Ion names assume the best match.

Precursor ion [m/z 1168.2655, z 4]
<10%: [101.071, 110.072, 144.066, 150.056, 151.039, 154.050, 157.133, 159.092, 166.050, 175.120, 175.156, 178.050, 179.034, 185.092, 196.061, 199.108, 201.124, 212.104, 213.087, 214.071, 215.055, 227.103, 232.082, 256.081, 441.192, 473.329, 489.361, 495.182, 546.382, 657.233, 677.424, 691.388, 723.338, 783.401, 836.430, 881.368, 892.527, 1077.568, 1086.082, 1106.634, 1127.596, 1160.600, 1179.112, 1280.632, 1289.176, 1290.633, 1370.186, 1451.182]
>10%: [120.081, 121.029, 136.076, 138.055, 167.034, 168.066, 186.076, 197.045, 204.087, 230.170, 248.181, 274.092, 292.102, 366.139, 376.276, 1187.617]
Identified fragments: y1 376.28, y2 489.36, y3 546.38, y4 677.42, y6 892.53, y8 1106.63, b4 723.34, b5 836.43, HexNAc fragment oxonium 138.06, HexNAc fragment oxonium 144.07, HexNAc-2H2O oxonium 168.07, HexNAc-H2O oxonium 186.08, HexNAc oxonium 204.09, HexHexNAc oxonium 366.14, Y0 2+ 1086.08, Y1 2+ 1187.62, Y2 2+ 1289.18, Y3 2+ 1370.19, Y4 2+ 1451.18, LS internal 201.12, Q immonium 101.07, Y immonium 136.08, whole tag 230.17
Potential peptides: {"(+229.16)-SNYELNDTLSQMGIK(+229.16) plus an N-glycan near 2499 Da; its composition is open": "90%"}
Measured neutral mass: 4669.033 Da

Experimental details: Organism of origin: Bos taurus. Experimental condition: material: serum. Proteolysis: trypsin. MS used: Q Exactive.